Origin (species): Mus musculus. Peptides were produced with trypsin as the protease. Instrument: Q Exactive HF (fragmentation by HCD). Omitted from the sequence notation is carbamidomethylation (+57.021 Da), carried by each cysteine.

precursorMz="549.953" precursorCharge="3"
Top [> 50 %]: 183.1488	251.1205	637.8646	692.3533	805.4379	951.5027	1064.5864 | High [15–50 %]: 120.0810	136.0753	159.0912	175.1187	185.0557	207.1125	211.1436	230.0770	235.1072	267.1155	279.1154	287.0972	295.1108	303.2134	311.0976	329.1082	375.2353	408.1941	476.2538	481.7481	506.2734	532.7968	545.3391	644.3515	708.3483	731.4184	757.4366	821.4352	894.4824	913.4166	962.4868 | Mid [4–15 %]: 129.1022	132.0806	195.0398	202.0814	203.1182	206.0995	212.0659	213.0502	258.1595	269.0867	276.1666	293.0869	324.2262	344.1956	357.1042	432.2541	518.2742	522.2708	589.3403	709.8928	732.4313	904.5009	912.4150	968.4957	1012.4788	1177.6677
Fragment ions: y1 at 175.1187, y2 at 303.2134, y3 at 432.2541, y4 at 545.3391, y5 at 731.4184, y6 at 894.4824, y7 at 951.5027, y7++ at 476.2538, y8 at 1064.5864, y8++ at 532.7968, y9 at 1177.6677, y9++ at 589.3403, y10++ at 637.8646, y12++ at 709.8928, b2 at 230.0770, b3 at 287.0972, b2-H2O at 212.0659, b2-NH3 at 213.0502, b3-H2O at 269.0867, b4-NH3 at 357.1042, a2 at 202.0814, internal PIL at 324.2262, immonium Y at 136.0753, immonium W at 159.0912
Hits:
1. DNGSPILGYWLEKR (0.99)
Mods: none; Share of listed intensity explained: 38%; Backbone bonds with an ion: 12 of 13; Observed mass: 1646.837 Da
Further peaks fit a co-eluting peptide: M(ox)FLWMVTR (2+), giving y2 at 276.1666, b2 at 295.1108, y3 at 375.2353, b3 at 408.1941, y4 at 506.2734, y5 at 692.3533, y6 at 805.4379